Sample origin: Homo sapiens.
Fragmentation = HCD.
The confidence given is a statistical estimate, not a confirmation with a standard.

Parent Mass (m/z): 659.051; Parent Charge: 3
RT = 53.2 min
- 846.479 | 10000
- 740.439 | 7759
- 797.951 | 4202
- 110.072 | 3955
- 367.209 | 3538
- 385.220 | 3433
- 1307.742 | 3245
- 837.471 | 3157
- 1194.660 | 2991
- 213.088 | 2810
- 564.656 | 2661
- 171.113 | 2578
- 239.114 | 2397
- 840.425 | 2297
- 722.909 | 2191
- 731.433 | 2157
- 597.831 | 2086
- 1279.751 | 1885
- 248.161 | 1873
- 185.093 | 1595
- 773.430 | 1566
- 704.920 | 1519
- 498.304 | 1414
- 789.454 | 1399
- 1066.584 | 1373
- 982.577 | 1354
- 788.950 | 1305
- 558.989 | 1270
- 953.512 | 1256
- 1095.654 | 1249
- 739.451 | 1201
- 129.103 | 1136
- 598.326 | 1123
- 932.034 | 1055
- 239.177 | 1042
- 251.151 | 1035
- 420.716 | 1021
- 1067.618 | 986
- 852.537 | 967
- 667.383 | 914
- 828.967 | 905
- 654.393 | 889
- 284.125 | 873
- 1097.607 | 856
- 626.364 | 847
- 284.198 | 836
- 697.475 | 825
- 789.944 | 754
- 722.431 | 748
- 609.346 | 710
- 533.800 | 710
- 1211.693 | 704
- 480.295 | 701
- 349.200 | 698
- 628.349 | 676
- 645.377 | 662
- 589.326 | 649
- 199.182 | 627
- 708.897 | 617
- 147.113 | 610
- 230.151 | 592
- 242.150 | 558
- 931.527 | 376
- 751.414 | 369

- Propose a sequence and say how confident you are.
  IGIPDATGRLEILQIHTK (prob. 0.99)

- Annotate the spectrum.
  110.072 H immonium, 129.103 y1-H2O, 147.113 y1, 171.113 b2, 185.093 PD-CO internal, 213.088 PD internal, 230.151 y2-H2O, 239.114 HT internal, 242.150 LQ internal, 248.161 y2, 251.151 IH internal, 284.125 PDA internal, 284.198 b3, 367.209 y3-H2O, 385.220 y3, 480.295 y4-H2O, 498.304 y4, 564.656 y15^3, 626.364 y5, 654.393 y11^2, 704.920 y12^2, 731.433 y13-H2O^2, 739.451 y6, 740.439 y13^2, 788.950 y14-H2O^2, 789.454 y14-H2O^2 13C, 797.951 y14^2, 837.471 y15-H2O^2, 846.479 y15^2, 852.537 y7, 931.527 y17^2